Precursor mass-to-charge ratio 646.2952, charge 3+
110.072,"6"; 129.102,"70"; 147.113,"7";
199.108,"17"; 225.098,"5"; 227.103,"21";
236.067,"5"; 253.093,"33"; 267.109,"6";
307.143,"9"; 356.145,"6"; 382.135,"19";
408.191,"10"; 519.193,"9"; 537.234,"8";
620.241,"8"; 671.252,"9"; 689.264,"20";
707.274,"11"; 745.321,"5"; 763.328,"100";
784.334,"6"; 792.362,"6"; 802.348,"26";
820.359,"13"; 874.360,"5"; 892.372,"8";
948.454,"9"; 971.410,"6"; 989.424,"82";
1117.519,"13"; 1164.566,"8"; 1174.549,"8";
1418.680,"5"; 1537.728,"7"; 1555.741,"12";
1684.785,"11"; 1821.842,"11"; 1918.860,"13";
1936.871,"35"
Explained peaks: 110.072: immonium H, 129.102: y1-H2O, 147.113: y1, 199.108: internal-PE-CO, 225.098: a2, 227.103: internal-PE, 253.093: b2, 267.109: internal-HE, 307.143: y2, 356.145: internal-EPE, 382.135: b3, 408.191: y3, 519.193: b4, 537.234: y4, 620.241: b5, 689.264: b6-H2O, 707.274: b6, 745.321: y6-H2O, 763.328: y6, 792.362: a7, 802.348: b7-H2O, 820.359: b7, 874.360: y7-H2O, 892.372: y7, 948.454: b8, 971.410: y8-H2O, 989.424: y8, 1117.519: y9, 1174.549: b10, 1418.680: y12, 1537.728: y13-H2O, 1555.741: y13, 1684.785: y14, 1821.842: y15, 1936.871: precursor
Interpretation: DHEHTSIKPEPEETC[+57.0215]K
Assignment confidence: 99%
Mods: carbamidomethylation on C15
Molecular formula: C80H125N23O31S
Theoretical neutral mass: 1935.8633 Da
Matched intensity: 94%
Backbone bonds with an ion: 14 of 15
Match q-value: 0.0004
Order not shown by the fragments: P11-E12

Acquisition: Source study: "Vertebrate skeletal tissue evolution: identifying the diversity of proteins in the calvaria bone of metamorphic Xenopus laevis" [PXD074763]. Origin (species): Xenopus laevis. Conditions of this sample: material: calvaria bone (frontoparietal); time: stage NF60 (metamorphic tadpole). The sample was digested using trypsin. Instrument = Q Exactive HF-X. Fragments with a clear isotope pattern were recalculated as singly charged ions.